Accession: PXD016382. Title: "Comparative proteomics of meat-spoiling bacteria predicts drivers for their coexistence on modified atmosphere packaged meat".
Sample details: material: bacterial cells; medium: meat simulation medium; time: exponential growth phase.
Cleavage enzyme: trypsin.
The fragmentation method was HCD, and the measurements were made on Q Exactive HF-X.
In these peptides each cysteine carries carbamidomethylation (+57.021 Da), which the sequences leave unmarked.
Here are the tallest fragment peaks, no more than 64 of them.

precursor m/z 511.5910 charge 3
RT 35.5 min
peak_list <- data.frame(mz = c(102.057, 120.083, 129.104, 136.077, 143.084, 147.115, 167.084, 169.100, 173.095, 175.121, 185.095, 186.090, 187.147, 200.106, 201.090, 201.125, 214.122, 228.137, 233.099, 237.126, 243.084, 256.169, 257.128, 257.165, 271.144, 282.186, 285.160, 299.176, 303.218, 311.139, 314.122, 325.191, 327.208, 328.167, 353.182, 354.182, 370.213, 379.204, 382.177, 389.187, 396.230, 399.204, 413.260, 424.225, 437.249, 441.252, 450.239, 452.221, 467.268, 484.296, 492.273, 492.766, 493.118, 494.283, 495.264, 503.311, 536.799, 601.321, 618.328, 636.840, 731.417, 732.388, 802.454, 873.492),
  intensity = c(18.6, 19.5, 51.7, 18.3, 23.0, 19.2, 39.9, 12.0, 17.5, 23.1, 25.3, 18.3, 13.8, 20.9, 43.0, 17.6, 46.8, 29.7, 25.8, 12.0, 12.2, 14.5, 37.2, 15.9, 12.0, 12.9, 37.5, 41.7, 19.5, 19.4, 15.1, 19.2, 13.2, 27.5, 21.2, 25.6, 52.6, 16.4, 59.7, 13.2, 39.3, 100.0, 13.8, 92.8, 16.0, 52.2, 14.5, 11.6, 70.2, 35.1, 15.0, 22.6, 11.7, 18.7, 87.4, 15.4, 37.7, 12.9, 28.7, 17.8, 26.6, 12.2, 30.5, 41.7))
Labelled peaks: y1 +R at 175.121, y2 +K at 303.218, y5 +DAE at 618.328, y6 +L at 731.417, y7 +A at 802.454, y8 +A at 873.492, y8²⁺ at 437.249, y10²⁺ +AQ at 536.799, y11²⁺ +E at 601.321, y12²⁺ +A at 636.840, y9-H2O²⁺ at 492.273, y9-NH3²⁺ at 492.766, b2-H2O at 243.084, b3-H2O at 314.122, a1 at 102.057, a2 at 233.099, int(AAL) at 256.169, int(AQA) at 271.144
Suggested sequence: EMAEAQAALDAEKR
How sure: 99%
Modifications: none | Theoretical neutral mass: 1531.7301 Da | Share of listed intensity explained: 22% | Order not fixed by the main ion series: E1-M2, A5-Q6, D10-E12